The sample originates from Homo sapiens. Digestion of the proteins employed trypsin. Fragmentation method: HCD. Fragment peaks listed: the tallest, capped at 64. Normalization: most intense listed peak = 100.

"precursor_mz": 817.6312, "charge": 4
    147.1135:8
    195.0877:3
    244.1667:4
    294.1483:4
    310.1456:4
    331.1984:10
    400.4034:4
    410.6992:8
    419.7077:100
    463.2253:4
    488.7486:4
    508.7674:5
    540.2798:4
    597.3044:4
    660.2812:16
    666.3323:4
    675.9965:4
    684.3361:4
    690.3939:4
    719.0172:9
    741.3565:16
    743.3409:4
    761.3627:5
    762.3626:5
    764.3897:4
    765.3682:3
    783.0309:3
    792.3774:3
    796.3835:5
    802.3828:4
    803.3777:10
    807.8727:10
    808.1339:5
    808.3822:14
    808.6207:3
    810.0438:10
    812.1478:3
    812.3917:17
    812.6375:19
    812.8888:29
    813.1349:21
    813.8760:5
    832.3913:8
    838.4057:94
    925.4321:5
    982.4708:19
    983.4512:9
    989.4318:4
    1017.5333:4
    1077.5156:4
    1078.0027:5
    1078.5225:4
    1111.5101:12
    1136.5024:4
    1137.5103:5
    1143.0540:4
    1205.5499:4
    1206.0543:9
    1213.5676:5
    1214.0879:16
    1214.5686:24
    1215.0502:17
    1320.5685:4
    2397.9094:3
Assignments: 410.6992 -> y8-H2O^2 | 419.7077 -> y8^2 | 463.2253 -> y9^2 | 540.2798 -> y4 | 597.3044 -> y5 | 666.3323 -> y6-H2O | 675.9965 -> y18^3 | 684.3361 -> y6 | 741.3565 -> y7 | 764.3897 -> b13^2 | 813.1349 -> precursor-H2O^4 | 838.4057 -> y8 | 925.4321 -> y9 | 982.4708 -> y10 | 1111.5101 -> y11
Interpretation: MAPPVRYC(cam)IPGERLC(cam)NLEEGSPGSGTYTR [fairly confident, 90%]
Error: -9.6 ppm
Intensity explained: 45%
Cleavages seen: 10 of 28
Source protein: Exosome complex component CSL4 (EXOSC1, Q9Y3B2)
Neutral mass: 3266.496 Da
Stretches of unproven order: M1-G11, E12-R13, L14-E18, T26-R29